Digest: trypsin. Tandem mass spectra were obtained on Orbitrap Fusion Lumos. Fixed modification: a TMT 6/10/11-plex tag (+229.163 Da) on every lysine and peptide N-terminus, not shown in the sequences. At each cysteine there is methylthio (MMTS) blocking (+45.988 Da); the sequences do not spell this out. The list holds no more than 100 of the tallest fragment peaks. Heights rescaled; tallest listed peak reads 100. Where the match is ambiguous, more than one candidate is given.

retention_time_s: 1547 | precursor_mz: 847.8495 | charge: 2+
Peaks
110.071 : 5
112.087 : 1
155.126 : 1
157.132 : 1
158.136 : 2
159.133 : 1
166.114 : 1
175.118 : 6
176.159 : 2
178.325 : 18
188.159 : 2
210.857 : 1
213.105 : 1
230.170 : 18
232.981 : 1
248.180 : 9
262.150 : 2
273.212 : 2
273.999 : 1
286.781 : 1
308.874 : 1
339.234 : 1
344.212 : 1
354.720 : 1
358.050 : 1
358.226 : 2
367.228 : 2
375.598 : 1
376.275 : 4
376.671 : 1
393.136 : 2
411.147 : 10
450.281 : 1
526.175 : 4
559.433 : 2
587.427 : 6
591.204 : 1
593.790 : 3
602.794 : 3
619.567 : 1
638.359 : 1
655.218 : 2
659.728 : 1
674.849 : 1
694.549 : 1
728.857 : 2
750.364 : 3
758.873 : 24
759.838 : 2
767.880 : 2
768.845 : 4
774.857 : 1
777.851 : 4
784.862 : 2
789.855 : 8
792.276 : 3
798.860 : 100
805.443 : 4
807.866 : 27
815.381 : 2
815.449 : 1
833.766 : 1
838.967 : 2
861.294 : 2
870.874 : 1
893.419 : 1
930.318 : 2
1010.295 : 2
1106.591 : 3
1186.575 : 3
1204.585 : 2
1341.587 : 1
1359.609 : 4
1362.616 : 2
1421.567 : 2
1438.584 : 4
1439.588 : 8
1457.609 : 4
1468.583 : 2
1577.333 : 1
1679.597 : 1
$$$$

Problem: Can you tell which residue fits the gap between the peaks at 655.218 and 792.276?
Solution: Measured gap 137.058 versus residue mass 137.059: a match to histidine (H).

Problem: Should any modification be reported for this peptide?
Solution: Yes, namely phosphorylation on S3.

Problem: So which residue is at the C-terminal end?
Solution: R = arginine.

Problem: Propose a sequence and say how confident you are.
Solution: KCS(ph)HEDCSR - 99%

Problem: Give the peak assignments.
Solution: 175.118 is y1 +R | 262.150 is y2 +S | 411.147 is y3 +C | 526.175 is y4 +D | 655.218 is y5 +E | 792.276 is y6 +H | 587.427 is b1 +K | 393.136 is y3-H2O | 861.294 is y7-H3PO4 | 1010.295 is y8-H3PO4 | 805.443 is b3-H3PO4 | 1186.575 is b6-H3PO4 | 593.790 is b6-H3PO4++ | 559.433 is a1 | 798.860 is p-H3PO4++ | 110.071 is H immonium | 112.087 is R-NH3 immonium | 230.170 is tag ion

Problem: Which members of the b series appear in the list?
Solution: b1.

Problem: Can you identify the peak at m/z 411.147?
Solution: The ion y3 accounts for m/z 411.147: the last 3 residues (CSR), charge 1+.

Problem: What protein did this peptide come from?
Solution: Protein PML (Pml, Q60953), residues 488 to 496.

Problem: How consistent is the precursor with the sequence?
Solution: Theory gives m/z 847.8499; the error is then -0.4 ppm.